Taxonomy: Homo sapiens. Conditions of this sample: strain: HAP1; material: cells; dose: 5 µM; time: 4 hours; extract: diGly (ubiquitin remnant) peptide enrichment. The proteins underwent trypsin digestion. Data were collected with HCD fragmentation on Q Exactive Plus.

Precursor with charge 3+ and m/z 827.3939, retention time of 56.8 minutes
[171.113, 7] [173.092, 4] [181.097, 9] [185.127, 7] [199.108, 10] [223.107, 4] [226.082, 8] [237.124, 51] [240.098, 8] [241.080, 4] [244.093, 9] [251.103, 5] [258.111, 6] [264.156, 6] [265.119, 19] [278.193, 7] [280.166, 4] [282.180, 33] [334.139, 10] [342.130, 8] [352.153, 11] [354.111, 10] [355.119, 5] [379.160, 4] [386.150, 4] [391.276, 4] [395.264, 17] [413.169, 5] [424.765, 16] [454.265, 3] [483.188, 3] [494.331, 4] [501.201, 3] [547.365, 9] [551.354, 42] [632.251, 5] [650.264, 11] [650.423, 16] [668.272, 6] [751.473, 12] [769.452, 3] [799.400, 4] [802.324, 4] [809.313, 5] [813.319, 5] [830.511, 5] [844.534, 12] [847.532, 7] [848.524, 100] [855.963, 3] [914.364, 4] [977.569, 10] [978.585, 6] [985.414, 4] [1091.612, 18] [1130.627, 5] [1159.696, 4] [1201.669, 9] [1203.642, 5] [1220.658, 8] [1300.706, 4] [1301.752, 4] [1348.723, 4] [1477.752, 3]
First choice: TYSMGGAYTAEQENEPTVGVIPR[Label:13C(6)15N(4)]
Certainty: 0.99
PTMs: a heavy SILAC label on R23; Calculated mass: 2479.1565 Da; Mass error: +1.4 ppm; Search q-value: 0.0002; Taxon: Homo sapiens; Precursor neutral mass: 2479.160 Da; Stretches of unproven order: T1-Y2, G5-A7, Y8-A10
Assignments: 171.113: int(PT-CO) | 173.092: int(TA) | 181.097: int(PT-H2O) | 185.127: y1 | 199.108: int(PT) | 223.107: int(YS-CO) | 226.082: int(EN-H2O) | 237.124: a2 | 240.098: int(EQ-H2O) | 244.093: int(EN) | 251.103: int(YS) | 258.111: int(EQ) | 265.119: b2 | 282.180: y2 | 334.139: b3-H2O | 352.153: b3 | 395.264: y3 | 424.765: y8++ | 454.265: int(PTVGV) | 483.188: b4 | 494.331: y4 | 551.354: y5 | 650.264: b7-H2O | 650.423: y6 | 668.272: b7 | 751.473: y7 | 813.319: b8-H2O | 830.511: y8-H2O | 848.524: y8 | 914.364: b9-H2O | 977.569: y9 | 985.414: b10-H2O | 1091.612: y10 | 1220.658: y11 | 1348.723: y12 | 1477.752: y13